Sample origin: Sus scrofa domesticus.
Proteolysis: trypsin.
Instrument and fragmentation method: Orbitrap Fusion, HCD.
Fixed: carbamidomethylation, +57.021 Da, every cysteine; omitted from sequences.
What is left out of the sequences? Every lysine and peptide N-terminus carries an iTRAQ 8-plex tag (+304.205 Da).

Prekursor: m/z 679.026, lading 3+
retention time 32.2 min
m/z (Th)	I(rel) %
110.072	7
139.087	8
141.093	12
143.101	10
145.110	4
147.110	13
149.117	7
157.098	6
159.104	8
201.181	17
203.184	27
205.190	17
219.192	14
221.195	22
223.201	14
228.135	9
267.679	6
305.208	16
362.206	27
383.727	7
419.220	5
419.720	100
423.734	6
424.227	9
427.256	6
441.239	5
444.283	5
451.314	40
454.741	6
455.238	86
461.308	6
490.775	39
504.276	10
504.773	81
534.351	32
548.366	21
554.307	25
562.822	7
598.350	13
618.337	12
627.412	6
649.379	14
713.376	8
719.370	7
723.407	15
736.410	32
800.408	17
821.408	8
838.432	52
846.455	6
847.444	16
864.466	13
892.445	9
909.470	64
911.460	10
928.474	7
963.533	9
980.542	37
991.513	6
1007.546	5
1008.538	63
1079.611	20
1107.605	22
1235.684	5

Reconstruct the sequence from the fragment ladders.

Precursor record: m/z 679.026 | charge 3+ | neutral mass 2034.056 Da.

The y series goes from the C-terminus, and its starting value is water plus a proton (19.018):
y1 451.314: +432.296 = K(+304.21)
y2 598.350: +147.036 = M(+15.99)
y3 713.376: +115.026 = D
y4 800.408: +87.032 = S
y5 928.474: +128.066 = Q
The gap from the last y ion to the whole peptide (MH+) is 1106.59, which corresponds to a gap, not read here

Reading the b ions from the N-terminus, with a proton (1.007) as the start:
b1 461.308: +460.301 = R with the terminal +304.21
b3 723.407: +262.099 = possibly D + F, or M + M (order not shown)
b4 838.432: +115.025 = D
b5 909.470: +71.038 = A
b6 1008.538: +99.068 = V
b7 1107.605: +99.067 = V

Sequence with mass gaps: R[262.099 Da]DAVVQSDM(ox)K.

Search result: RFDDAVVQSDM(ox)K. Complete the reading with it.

262.099 Da is FD, whose residues add up to 262.095.
Whole peptide: calculated 2034.067 Da, measured 2034.056.

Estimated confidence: confident
Fragment ions: 451.314 y1+, 598.350 y2+, 713.376 y3+, 800.408 y4+, 928.474 y5+, 461.308 b1+, 723.407 b3+, 362.206 b3++, 838.432 b4+, 419.720 b4++, 909.470 b5+, 455.238 b5++, 1008.538 b6+, 504.773 b6++, 1107.605 b7+, 554.307 b7++, 618.337 b8++, 719.370 b10++, 534.351 y2-CH4SO+, 649.379 y3-CH4SO+, 736.410 y4-CH4SO+, 864.466 y5-CH4SO+, 963.533 y6-CH4SO+, 821.408 b4-NH3+, 892.445 b5-NH3+, 991.513 b6-NH3+, 980.542 a6+, 1079.611 a7+, 228.135 VQ internal